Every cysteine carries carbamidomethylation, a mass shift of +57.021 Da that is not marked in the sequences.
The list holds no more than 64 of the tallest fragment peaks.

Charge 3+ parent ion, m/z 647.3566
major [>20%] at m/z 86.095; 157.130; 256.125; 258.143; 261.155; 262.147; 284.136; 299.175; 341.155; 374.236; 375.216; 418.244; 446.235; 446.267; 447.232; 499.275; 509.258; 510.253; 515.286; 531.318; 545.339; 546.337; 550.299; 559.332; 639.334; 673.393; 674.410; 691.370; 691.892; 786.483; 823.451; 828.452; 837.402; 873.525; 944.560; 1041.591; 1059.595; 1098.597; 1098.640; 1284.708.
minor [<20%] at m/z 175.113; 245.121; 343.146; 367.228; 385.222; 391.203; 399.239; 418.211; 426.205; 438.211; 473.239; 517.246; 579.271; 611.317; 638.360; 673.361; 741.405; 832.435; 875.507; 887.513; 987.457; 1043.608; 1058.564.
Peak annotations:
ion	m/z
imm L/I	86.10
a2	157.13
y2-17	245.12
y2	262.15
int(PW)	284.14
b3	299.18
a4	418.24
int(PWGP)	438.21
b4	446.24
y4	446.27
y5	545.34
b5	559.33
b6-18	638.36
y6	673.39
y13^2	691.37
y7	786.48
y8	873.53
y9	944.56
y10	1041.59
y11	1098.64
y12	1284.71
Peptide: LANFIPWGPASIQVALSR (99%)
Modified residues: none | Chemical formula: C91H142N24O23 | Calculated monoisotopic mass: 1939.0680 Da | Explained intensity: 46% | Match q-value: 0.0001 | Precursor neutral mass: 1939.048 Da

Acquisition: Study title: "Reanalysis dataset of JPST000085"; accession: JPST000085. Organism of origin: Homo sapiens. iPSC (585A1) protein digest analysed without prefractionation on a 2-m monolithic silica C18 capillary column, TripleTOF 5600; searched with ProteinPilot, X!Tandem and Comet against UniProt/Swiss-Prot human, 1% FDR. Recorded for this sample: strain: 585A1 induced pluripotent stem cell line; material: cells. Proteolysis: trypsin. The peptides were measured on TripleTOF 5600.